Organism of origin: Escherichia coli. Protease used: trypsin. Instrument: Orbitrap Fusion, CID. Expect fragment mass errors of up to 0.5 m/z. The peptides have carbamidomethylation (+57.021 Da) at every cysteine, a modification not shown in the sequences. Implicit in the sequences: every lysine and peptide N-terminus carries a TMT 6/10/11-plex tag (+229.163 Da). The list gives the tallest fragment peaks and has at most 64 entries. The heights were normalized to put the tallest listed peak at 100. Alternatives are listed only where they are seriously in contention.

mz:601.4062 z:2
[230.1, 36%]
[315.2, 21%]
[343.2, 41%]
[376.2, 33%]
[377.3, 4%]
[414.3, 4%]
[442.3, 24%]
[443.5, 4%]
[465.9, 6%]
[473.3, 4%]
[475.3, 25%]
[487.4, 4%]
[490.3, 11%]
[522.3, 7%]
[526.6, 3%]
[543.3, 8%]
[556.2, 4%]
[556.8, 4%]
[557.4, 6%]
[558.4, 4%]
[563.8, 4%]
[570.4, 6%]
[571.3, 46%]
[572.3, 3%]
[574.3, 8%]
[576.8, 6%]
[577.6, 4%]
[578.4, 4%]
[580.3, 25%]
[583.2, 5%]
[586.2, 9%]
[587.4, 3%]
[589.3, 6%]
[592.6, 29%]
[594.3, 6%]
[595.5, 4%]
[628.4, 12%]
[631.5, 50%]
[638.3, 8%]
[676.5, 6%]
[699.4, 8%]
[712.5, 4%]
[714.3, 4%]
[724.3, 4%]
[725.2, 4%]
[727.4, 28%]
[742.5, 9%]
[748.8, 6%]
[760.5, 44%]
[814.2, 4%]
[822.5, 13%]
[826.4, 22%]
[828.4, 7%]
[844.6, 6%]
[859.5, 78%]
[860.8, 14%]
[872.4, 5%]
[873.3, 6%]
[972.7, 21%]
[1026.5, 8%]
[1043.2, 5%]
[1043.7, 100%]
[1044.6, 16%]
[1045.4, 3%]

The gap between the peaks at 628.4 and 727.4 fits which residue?
Subtraction gives 99.0, which matches the residue mass of valine (V) (99.1).

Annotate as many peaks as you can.
315.2 is a1, 343.2 is b1, 376.2 is y1, 377.3 is y1 isotope, 414.3 is a2, 442.3 is b2, 443.5 is b2 isotope, 475.3 is y2, 543.3 is a3, 557.4 is y3-NH3, 571.3 is b3, 572.3 is b3 isotope, 574.3 is y3, 592.6 is parent-H2O^2+, 628.4 is b4, 631.5 is y4, 699.4 is a5, 727.4 is b5, 742.5 is y5-H2O, 760.5 is y5, 826.4 is b6, 859.5 is y6

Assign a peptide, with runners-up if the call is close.
IVEGVVK [99%]

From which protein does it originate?
Formate-dependent phosphoribosylglycinamide formyltransferase (purT, Q8XCJ9), residues 193 to 199.

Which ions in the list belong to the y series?
y1, y2, y3, y4, y5 and y6.